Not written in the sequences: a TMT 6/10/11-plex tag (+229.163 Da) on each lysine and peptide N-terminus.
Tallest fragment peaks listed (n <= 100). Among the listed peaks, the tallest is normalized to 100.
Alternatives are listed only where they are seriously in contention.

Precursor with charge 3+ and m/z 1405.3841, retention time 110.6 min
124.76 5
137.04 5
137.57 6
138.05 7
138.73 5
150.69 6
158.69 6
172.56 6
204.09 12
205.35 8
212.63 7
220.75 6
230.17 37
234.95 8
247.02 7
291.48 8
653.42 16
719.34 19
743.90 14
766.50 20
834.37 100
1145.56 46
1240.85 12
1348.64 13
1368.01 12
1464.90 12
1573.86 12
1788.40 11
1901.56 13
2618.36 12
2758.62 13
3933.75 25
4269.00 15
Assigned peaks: 1145.56 y8 | 719.34 b5 | 834.37 b6 | 743.90 b10^2+ | 653.42 internal-PPTK | 766.50 internal-PPTKI | 230.17 whole tag
Suggested sequence: ESSADDPPTKIPTELNSQSTVVNEAPGNEEENK [low]
Neutral mass: 4213.130 Da

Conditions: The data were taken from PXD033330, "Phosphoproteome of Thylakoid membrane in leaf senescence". Sample origin: Arabidopsis thaliana. Sample conditions: material: leaf thylakoid membrane; extract: phosphopeptides (Fe3+-NTA IMAC enrichment); fraction: 03. Proteins were digested with trypsin. The experiment used Q Exactive as its mass spectrometer.